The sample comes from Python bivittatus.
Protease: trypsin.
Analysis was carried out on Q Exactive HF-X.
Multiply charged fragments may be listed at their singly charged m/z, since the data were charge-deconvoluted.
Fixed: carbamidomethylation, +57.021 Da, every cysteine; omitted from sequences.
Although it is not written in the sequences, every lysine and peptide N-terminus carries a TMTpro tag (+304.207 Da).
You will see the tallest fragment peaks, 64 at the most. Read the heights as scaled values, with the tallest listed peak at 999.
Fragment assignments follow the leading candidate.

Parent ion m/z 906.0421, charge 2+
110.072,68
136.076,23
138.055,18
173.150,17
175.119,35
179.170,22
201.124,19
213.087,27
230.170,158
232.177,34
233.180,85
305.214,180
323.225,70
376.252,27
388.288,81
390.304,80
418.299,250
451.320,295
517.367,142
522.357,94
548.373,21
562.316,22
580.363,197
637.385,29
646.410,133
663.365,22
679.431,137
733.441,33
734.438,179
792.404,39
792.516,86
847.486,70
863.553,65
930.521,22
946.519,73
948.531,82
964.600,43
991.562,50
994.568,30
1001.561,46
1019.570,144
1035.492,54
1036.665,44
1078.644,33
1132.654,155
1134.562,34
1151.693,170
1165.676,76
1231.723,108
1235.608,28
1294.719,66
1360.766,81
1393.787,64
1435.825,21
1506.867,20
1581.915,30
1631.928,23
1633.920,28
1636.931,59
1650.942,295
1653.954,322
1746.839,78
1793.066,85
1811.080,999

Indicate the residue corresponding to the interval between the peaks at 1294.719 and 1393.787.
The spacing of 99.068 matches valine (V), whose residue mass is 99.068.

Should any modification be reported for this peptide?
None.

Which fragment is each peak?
{"451.320": "y1+ +K", "580.363": "y2+ +E", "679.431": "y3+ +V", "792.516": "y4+ +L", "863.553": "y5+ +A", "964.600": "y6+ +T", "1078.644": "y7+ +N", "1165.676": "y8+ +S", "1294.719": "y9+ +E", "1393.787": "y10+ +V", "418.299": "b1+ +L", "517.367": "b2+ +V", "646.410": "b3+ +E", "733.441": "b4+ +S", "847.486": "b5+ +N", "948.531": "b6+ +T", "1019.570": "b7+ +A", "1132.654": "b8+ +L", "1231.723": "b9+ +V", "1360.766": "b10+ +E", "930.521": "b6-H2O+", "1001.561": "b7-H2O+", "390.304": "a1+", "1811.080": "precursor+", "305.214": "tag ion"}

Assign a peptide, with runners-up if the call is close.
LVESNTALVEK
Confidence: firm

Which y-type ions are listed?
y1, y2, y3, y4, y5, y6, y7, y8, y9 and y10.

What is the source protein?
Microtubule-associated tumor suppressor 1 isoform X1 (MTUS1, A0A9F5IZ23), residues 1184 to 1194.